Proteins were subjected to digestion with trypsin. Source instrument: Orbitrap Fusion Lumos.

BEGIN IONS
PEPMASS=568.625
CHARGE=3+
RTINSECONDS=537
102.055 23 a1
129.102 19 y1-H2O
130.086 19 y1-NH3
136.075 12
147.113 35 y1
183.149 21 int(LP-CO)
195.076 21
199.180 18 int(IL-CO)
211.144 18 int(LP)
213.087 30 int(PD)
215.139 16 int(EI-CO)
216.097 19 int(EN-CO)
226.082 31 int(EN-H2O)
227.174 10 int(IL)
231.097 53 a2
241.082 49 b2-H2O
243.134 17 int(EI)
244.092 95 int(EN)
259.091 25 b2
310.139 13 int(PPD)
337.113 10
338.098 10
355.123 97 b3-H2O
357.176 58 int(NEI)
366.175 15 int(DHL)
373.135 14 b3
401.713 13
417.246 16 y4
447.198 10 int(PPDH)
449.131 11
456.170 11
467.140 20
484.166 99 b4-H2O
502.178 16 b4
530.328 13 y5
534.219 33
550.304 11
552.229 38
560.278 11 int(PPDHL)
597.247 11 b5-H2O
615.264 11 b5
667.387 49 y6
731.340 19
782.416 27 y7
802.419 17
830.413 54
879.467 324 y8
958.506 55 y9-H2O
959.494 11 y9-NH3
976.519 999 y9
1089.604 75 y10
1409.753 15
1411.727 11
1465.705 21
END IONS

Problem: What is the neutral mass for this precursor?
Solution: Computed: 1702.853 Da. Method: (m/z − 1.00728) × 3.

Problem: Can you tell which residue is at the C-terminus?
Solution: The residue is lysine (K).

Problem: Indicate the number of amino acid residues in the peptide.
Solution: 15 residues.

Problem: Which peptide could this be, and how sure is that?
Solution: EENEILPPDHLNGVK [very high, 99%]

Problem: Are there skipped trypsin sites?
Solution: It has none.

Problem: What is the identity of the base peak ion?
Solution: At m/z 976.519: y9, corresponding to the last 9 residues (PPDHLNGVK), charge 1+.